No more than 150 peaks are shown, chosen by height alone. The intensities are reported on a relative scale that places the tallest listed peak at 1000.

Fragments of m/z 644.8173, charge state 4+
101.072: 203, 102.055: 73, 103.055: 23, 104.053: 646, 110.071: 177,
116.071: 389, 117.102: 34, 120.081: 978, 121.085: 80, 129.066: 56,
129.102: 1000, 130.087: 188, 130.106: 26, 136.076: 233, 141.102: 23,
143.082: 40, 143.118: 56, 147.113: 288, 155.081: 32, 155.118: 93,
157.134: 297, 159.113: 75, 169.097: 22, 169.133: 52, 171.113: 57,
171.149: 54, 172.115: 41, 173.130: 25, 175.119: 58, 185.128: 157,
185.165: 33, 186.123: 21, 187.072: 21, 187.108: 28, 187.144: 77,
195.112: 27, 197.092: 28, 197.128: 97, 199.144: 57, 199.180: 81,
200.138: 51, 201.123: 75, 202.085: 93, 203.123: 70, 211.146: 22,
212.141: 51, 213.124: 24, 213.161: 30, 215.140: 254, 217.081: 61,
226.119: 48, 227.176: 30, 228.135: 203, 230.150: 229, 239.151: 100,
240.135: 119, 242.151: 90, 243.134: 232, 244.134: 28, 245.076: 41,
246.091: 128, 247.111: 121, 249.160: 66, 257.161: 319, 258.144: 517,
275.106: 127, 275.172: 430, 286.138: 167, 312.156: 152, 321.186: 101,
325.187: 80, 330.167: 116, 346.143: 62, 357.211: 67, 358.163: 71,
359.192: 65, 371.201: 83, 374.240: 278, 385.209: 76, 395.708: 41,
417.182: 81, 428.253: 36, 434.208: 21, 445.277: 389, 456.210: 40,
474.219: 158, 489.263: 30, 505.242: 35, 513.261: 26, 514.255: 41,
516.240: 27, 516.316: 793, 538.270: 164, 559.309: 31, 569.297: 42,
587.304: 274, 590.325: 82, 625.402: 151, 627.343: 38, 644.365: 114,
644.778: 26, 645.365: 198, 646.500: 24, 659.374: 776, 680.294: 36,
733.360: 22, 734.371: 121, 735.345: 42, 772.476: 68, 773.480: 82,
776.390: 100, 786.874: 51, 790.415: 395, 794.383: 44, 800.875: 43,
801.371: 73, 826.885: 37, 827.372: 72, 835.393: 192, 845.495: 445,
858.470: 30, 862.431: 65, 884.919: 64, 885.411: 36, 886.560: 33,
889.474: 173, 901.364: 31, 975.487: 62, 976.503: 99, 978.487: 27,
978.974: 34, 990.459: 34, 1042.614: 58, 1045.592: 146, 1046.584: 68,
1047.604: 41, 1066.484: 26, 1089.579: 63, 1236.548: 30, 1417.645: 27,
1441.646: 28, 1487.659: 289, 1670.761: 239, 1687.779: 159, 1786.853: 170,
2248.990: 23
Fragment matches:
mz,ion
147.113,y1 +K
275.172,y2 +Q
374.240,y3 +V
445.277,y4 +A
516.316,y5 +A
659.374,y6 +E[Methyl]
790.415,y7 +M
395.708,y7++
889.474,y8 +V
230.150,b2 +TK
359.192,b3 +E
474.219,b4 +D
587.304,b5 +I
734.371,b6 +F
862.431,b7 +Q
1236.548,b10 +QMD
1487.659,b12 +HN
800.875,b13++ +L
1687.779,b14 +S
1786.853,b15 +V
1066.484,b18++ +ME[Methyl]A
129.102,y1-H2O
130.087,y1-NH3
257.161,y2-H2O
258.144,y2-NH3
357.211,y3-NH3
428.253,y4-NH3
321.186,y6-H2O++
212.141,b2-H2O
213.124,b2-NH3
456.210,b4-H2O
569.297,b5-H2O
1670.761,b14-NH3
835.393,b14-H2O++
884.919,b15-H2O++
559.309,a5
143.082,internal AA
143.118,internal AV-CO
159.113,internal SV-CO
169.097,internal SV-H2O
171.113,internal AV
173.130,internal LS-CO
187.108,internal SV
200.138,internal NL-CO
201.123,internal LS
217.081,internal ED-CO
228.135,internal NL
242.151,internal AAV
245.076,internal ED
247.111,internal ME[Methyl]-CO
275.106,internal ME[Methyl]
286.138,internal E[Methyl]AA
346.143,internal ME[Methyl]A
358.163,internal EDI
385.209,internal E[Methyl]AAV
417.182,internal ME[Methyl]AA
101.072,imm Q
102.055,imm E
104.053,imm M
110.071,imm H
120.081,imm F
121.085,imm F iso1
130.106,y1-H2O iso1
801.371,b13++ iso1
Candidate peptides: {"TKEDIFQQMDHNLSVME[Methyl]AAVQK": "90%"}
PTMs: methylation on E17 | Chemical formula: C110H178N30O37S2 | Precursor mass error: -0.4 ppm | Share of listed intensity explained: 65% | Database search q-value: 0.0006 | Species: Bacillus subtilis

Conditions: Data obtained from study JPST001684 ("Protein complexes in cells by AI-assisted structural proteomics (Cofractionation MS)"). Sample origin: Bacillus subtilis subsp. subtilis str. 168. Conditions of this sample: strain: 168. Enzymatic digestion was performed using trypsin. The mass spectrometer was Q Exactive.